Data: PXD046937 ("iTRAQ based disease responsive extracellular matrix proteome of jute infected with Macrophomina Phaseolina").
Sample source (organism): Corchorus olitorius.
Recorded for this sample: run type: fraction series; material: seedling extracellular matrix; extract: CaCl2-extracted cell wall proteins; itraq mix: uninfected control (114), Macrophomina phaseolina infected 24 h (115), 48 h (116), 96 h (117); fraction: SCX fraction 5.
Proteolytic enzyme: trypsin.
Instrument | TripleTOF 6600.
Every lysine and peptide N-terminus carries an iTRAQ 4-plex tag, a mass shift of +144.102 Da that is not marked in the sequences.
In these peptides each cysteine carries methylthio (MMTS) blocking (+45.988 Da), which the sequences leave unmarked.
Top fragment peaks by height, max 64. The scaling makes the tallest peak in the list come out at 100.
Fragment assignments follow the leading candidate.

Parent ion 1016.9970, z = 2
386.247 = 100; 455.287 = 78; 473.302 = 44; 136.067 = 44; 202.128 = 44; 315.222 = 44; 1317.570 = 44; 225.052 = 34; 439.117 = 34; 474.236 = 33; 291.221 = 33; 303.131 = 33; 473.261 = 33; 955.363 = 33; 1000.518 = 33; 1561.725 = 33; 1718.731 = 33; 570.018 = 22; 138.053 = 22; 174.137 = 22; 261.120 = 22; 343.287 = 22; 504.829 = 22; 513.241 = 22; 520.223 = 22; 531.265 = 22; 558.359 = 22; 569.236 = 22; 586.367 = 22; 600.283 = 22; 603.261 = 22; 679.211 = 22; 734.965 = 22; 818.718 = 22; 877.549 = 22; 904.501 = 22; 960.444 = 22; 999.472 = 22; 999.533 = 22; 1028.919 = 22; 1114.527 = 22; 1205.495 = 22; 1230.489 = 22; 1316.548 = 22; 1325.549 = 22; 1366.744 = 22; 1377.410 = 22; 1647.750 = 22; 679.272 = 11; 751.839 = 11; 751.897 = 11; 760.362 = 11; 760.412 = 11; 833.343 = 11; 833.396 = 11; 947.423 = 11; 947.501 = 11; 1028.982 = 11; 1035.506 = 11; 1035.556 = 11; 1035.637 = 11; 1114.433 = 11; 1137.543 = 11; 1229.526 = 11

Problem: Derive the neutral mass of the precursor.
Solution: 2031.979 Da, obtained as 2 × (m/z − 1.00728).

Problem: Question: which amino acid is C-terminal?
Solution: R = arginine.

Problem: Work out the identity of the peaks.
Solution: a1 174.137 | b1 202.128 | b2 315.222 | b3 386.247 | b4-H2O 455.287 | b4 473.302 | a5 558.359 | b5 586.367 | y8 999.472 | y9 1114.527 | y10 1229.526 | y11 1316.548 | y14 1647.750 | y15 1718.731

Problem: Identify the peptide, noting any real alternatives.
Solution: GIASLMSDDIQGEAYYR (very strong, 99%)